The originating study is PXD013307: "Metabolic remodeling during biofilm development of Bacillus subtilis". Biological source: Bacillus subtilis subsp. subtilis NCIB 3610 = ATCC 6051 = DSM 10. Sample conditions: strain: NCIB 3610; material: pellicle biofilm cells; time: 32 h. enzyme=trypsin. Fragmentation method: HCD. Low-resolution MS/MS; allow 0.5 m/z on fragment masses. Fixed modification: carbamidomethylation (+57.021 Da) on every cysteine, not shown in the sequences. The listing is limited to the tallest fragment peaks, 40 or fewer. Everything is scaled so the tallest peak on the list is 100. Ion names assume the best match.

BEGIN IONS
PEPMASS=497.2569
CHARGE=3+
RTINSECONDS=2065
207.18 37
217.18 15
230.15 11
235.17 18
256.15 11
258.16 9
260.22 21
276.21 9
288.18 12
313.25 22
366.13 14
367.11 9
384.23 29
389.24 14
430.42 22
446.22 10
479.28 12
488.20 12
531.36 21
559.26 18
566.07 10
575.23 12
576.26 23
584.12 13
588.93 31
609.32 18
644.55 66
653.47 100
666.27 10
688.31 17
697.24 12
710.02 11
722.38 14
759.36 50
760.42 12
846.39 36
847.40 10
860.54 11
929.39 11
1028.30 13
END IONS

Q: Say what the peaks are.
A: y2 +IK = 260.22, y4 +SV = 446.22, y5 +Y = 609.32, y6 +I = 722.38, y7++ +H = 430.42, y9++ +SD = 531.36, y10++ +D = 588.93, y11++ +E = 653.47, y12++ +I = 710.02, b10++ = 566.07, y11-H2O++ = 644.55, y8++ or a5 = 488.20

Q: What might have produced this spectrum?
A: AIEDSDHIYSVIK 99%

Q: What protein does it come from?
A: Polyketide synthase PksR (pksR, O31784), residues 1758 to 1770.

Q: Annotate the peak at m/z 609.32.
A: The peak at m/z 609.32 is y5: the last 5 residues (YSVIK), charge 1+.

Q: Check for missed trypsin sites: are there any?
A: None.

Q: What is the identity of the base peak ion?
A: m/z 653.47 is labelled y11++, which refers to the last 11 residues (EDSDHIYSVIK), charge 2+.